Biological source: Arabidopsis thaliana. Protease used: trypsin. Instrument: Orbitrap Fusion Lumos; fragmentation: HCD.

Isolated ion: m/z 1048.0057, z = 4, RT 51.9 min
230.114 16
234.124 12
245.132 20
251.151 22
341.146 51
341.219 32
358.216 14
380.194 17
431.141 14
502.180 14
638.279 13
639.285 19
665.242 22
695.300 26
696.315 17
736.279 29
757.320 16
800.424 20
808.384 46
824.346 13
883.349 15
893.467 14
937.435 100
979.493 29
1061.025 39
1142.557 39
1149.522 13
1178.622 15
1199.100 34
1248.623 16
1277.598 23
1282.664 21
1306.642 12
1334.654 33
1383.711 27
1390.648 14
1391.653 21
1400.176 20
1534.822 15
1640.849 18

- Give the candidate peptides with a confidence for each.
  IHEEEGIEPDQLMGDVLYYGDNHSAVVQLHGRPDVEK
Reliability: 99%

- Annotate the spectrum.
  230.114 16 n/a
234.124 12 n/a
245.132 20 internal LM
251.151 22 b2
341.146 51 internal PDQ
341.219 32 internal VQL
358.216 14 n/a
380.194 17 b3
431.141 14 n/a
502.180 14 n/a
638.279 13 b5
639.285 19 b11++
665.242 22 n/a
695.300 26 b6
696.315 17 n/a
736.279 29 n/a
757.320 16 n/a
800.424 20 y7
808.384 46 b7
824.346 13 n/a
883.349 15 n/a
893.467 14 y16++
937.435 100 b8
979.493 29 y18++
1061.025 39 y19++
1142.557 39 y20++
1149.522 13 n/a
1178.622 15 y10
1199.100 34 y21++
1248.623 16 y22++
1277.598 23 n/a
1282.664 21 n/a
1306.642 12 n/a
1334.654 33 y24++
1383.711 27 n/a
1390.648 14 b12
1391.653 21 y25-NH3++
1400.176 20 y25++
1534.822 15 y14
1640.849 18 n/a

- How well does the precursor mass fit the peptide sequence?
  Theoretical m/z = 1048.0037, thus error = +1.9 ppm.